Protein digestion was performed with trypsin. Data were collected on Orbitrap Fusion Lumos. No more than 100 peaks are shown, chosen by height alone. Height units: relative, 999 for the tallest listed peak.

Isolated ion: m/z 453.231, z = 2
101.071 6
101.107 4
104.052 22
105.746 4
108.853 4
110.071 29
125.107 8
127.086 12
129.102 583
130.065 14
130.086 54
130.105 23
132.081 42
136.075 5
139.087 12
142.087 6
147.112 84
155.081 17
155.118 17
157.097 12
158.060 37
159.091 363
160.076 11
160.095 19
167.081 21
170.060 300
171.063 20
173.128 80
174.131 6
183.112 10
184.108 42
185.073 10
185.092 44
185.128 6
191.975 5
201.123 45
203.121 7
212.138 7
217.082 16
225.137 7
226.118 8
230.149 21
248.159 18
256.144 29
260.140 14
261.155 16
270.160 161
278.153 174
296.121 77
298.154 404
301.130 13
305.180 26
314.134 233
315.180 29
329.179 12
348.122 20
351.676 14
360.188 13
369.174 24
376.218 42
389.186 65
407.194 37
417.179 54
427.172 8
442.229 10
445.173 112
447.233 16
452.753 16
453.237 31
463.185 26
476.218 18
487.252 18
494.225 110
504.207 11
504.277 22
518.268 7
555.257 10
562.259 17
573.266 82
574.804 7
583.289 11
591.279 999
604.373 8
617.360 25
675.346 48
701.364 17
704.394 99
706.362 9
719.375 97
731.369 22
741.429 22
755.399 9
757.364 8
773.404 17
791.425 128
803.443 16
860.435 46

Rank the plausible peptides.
{"WKPSEMK": "99%"}

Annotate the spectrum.
101.107 (K immonium); 104.052 (M immonium); 129.102 (y1-H2O); 130.086 (y1-NH3); 130.105 (y1-H2O iso1); 147.112 (y1); 157.097 (int. PS-CO); 159.091 (W immonium); 160.095 (W immonium iso1); 167.081 (int. PS-H2O); 185.092 (int. PS); 217.082 (int. SE); 260.140 (y2-H2O); 278.153 (y2); 296.121 (int. PSE-H2O); 298.154 (b2-NH3); 314.134 (int. PSE); 315.180 (b2); 348.122 (int. SEM); 351.676 (y6-NH3^2); 360.188 (y6^2); 389.186 (y3-H2O); 407.194 (y3); 442.229 (int. KPSE); 445.173 (int. PSEM); 476.218 (y4-H2O); 494.225 (y4); 573.266 (y5-H2O); 591.279 (y5); 701.364 (y6-H2O); 719.375 (y6)
Probable co-eluting peptide: LSSLQAGTK (2+), giving 201.123 (b2); 248.159 (y2); 305.180 (y3); 376.218 (y4); 504.277 (y5); 617.360 (y6); 704.394 (y7); 791.425 (y8)